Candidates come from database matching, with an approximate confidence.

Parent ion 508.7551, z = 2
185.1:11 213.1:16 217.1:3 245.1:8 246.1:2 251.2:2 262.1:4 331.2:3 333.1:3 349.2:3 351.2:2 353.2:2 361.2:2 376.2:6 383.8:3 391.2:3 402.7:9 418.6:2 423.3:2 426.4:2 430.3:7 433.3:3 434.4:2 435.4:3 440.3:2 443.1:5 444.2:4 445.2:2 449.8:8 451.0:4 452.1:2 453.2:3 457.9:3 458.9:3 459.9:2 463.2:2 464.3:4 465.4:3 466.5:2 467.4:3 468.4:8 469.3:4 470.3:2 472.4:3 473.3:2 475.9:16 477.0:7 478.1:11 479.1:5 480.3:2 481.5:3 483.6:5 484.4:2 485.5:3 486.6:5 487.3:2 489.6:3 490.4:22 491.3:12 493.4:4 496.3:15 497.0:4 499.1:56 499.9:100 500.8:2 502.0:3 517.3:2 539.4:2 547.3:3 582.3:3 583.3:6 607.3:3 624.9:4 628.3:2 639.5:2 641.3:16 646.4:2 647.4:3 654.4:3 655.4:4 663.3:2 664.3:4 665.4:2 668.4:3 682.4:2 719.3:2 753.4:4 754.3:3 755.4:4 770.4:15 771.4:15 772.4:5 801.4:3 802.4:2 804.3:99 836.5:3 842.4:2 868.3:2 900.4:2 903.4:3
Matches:
1. IVYYESSR, probability 99%
Elemental formula: C46H69N11O15
Monoisotopic mass: 1015.4975 Da
Mass error: -1.8 ppm
Backbone bonds with an ion: 7 of 7
Protein: Radical SAM domain-containing protein (CD630_07130, Q189Q5)
Protein positions: 177-184
Taxon: Clostridioides difficile
Neutral mass: 1015.496 Da
Residues whose order the peaks leave open: none
Annotation: 262.1 -> y2; 349.2 -> y3; 478.1 -> y4; 641.3 -> y5; 804.3 -> y6; 402.7 -> y6++; 903.4 -> y7; 213.1 -> b2; 376.2 -> b3; 539.4 -> b4; 668.4 -> b5; 755.4 -> b6; 842.4 -> b7; 245.1 -> y2-NH3; 331.2 -> y3-H2O; 185.1 -> a2; 499.9 -> precursor-H2O++; 479.1 -> y4 iso1

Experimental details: The sample derives from Clostridioides difficile 630. Conditions of this sample: strain: 630Δerm; material: cells; extract: cytosolic protein fraction; medium: brain heart infusion (BHI) complex medium; time: late exponential phase; internal standard: 15N-labelled cells grown on 15N-CDCM. Protein digestion was performed with trypsin. MS/MS on LTQ Orbitrap Velos, fragmentation by CID. The fragment scans are low resolution (about ±0.5 m/z).